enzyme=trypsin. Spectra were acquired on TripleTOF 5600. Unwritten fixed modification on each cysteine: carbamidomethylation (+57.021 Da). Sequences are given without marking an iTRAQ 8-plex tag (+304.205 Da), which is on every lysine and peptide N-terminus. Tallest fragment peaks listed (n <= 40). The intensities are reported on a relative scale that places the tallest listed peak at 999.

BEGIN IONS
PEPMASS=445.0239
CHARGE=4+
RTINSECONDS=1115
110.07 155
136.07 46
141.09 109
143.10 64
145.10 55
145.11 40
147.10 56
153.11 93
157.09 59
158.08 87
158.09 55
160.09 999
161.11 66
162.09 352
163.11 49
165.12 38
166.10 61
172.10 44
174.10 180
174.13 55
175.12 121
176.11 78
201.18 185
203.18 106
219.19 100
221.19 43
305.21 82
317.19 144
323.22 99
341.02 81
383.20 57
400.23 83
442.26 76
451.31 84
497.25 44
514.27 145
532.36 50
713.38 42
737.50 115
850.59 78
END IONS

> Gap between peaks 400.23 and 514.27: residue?
Spacing 114.04 -> asparagine (N), residue mass 114.04.

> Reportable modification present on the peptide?
No modification to report.

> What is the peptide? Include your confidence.
KLVNTVNPGAR
Chance of being right: 99%

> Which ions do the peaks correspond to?
y1 at 175.12 | y4 at 400.23 | y5 at 514.27 | b1 at 737.50 | b2 at 850.59 | b4²⁺ at 532.36 | y1-NH3 at 158.09 | y4-NH3 at 383.20 | y5-NH3 at 497.25 | intact tag at 305.21

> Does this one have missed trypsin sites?
1: after K1.

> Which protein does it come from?
Regulator of nonsense transcripts 1 (Upf1, Q9EPU0), residues 924 to 934.